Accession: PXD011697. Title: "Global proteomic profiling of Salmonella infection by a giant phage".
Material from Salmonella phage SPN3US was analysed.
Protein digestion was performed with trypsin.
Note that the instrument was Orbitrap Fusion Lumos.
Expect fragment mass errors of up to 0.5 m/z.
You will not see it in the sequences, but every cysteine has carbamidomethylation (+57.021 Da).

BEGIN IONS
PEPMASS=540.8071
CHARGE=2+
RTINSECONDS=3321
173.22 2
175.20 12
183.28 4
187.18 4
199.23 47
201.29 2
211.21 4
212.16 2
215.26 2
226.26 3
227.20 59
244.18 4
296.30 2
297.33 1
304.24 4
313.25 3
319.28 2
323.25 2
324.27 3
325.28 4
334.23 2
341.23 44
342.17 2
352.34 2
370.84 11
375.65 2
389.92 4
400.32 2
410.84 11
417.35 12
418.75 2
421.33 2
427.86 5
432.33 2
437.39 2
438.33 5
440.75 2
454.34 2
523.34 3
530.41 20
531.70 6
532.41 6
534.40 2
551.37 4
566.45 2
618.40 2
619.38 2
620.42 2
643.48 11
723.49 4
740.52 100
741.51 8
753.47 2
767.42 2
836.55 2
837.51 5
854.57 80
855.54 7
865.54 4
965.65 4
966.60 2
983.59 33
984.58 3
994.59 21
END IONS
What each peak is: 175.20 = y1; 199.23 = a2; 227.20 = b2; 304.24 = y2; 313.25 = a3; 323.25 = b3-H2O; 324.27 = b3-NH3; 341.23 = b3; 370.84 = y6²⁺; 400.32 = y3-NH3; 417.35 = y3; 421.33 = b4-NH3; 427.86 = y7²⁺; 438.33 = b4; 523.34 = a5; 530.41 = y4; 551.37 = b5; 643.48 = y5; 723.49 = y6-NH3; 740.52 = y6; 741.51 = y6+i; 836.55 = y7-H2O; 837.51 = y7-NH3; 854.57 = y7; 855.54 = y7+i; 965.65 = y8-H2O; 983.59 = y8; 984.58 = y8+i
Interpretation: PENPIILER (near certain)
Mods: none
Elemental formula: C48H81N13O15
Backbone bonds with an ion: 8 of 8
Cleavage: one end was not made by the enzyme